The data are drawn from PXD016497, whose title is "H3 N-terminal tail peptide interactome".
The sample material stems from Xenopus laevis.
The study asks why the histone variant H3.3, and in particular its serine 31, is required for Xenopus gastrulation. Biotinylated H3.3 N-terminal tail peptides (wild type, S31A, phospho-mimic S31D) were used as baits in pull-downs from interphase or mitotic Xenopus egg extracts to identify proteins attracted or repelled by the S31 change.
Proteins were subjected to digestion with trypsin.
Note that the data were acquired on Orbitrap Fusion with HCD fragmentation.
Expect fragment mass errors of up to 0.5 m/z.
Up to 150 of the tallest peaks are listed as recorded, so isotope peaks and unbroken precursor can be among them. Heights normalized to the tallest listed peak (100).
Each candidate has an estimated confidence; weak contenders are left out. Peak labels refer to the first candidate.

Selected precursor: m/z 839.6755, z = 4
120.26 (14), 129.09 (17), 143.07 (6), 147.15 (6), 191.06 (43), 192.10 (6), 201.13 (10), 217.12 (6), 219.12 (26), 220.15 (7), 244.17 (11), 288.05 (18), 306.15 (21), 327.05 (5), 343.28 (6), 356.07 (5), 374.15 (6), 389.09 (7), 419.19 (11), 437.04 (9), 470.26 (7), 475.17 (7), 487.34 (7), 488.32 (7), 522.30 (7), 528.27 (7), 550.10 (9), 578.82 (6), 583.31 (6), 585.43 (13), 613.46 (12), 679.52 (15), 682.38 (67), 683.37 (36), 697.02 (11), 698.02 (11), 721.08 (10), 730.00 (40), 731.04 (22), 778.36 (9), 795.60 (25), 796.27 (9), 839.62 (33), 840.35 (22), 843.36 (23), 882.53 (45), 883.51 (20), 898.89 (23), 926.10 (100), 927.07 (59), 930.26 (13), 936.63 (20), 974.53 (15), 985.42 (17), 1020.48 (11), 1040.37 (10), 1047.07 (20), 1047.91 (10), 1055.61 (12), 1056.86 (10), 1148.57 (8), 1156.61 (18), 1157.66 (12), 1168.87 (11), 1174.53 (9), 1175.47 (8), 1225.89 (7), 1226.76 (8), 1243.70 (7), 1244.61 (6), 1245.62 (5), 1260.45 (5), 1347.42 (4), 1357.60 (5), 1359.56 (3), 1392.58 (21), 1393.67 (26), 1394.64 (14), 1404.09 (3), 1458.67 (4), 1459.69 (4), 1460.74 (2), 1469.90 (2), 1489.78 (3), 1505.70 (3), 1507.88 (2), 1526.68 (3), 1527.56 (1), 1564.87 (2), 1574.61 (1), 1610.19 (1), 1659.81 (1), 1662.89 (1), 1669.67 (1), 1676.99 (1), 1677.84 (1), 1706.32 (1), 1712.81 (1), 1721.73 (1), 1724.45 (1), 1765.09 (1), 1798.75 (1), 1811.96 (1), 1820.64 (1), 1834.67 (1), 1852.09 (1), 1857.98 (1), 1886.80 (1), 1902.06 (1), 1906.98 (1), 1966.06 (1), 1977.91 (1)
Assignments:
y3: 389.09
y4: 488.32
y5: 585.43
y6: 682.38
y10: 1055.61
y10++: 528.27
y11: 1156.61
y11++: 578.82
y12: 1243.70
y13: 1357.60
y13++: 679.52
y14: 1458.67
y14++: 730.00
y15++: 795.60
y17++: 882.53
y18++: 926.10
y20++: 1040.37
y22++: 1168.87
y25++: 1347.42
b2: 219.12
b3: 306.15
b4: 437.04
b5: 550.10
b7: 778.36
b10: 1148.57
b12: 1392.58
b12++: 697.02
b13: 1505.70
y4-H2O: 470.26
b2-H2O: 201.13
b4-H2O: 419.19
a2: 191.06
a5: 522.30
b3-H2O or y2: 288.05
y6 isotope: 683.37
y11 isotope: 1157.66
y12 isotope: 1244.61
y14 isotope: 1459.69
Candidate peptides:
* AFSMIIDKLEEDISSSMTNSTASSKPPVTLR - 99%
PTMs: none
Elemental formula: C143H239N37O51S2
Theoretical neutral mass: 3354.6687 Da
Share of listed intensity explained: 53%
Bonds covered: 22 of 30
Neutral mass: 3354.673 Da
Residues whose order the peaks leave open: A1-F2, K8-L9, A22-K25, T29-R31